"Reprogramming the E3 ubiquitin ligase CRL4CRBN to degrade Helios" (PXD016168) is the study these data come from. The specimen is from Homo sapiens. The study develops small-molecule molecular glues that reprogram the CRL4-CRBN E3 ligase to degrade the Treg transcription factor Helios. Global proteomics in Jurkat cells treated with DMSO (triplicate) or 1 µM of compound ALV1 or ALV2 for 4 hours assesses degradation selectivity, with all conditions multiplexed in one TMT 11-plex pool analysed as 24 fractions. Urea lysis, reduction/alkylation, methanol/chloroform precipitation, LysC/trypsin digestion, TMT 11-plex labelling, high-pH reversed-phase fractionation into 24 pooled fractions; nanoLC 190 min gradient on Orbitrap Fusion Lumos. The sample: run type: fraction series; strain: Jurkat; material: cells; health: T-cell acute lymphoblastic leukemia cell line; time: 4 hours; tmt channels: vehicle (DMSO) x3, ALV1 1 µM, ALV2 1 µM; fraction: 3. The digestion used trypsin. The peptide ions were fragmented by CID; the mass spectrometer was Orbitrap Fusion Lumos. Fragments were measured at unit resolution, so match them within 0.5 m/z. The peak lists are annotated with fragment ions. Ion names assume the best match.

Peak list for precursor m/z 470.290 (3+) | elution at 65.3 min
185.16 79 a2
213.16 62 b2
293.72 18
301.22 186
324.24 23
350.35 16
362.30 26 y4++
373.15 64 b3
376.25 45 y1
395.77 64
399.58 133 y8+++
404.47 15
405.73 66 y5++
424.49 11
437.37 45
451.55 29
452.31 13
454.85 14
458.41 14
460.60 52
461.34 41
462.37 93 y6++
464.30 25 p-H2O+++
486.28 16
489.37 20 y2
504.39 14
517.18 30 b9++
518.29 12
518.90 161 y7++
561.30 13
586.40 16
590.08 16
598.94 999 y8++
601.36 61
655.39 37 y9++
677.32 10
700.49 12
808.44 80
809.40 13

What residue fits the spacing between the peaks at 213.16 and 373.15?
It works out to 159.99, which fits cysteine (C) with carbamidomethylation (residue mass 160.03).

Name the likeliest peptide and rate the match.
VIC[+57.0215]ILSHPIK[+229.1629] [0.99]

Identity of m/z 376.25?
Ion: y1. m/z: 376.25. Corresponds to the last residue (K), charge 1+.

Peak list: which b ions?
b2, b3 and b9.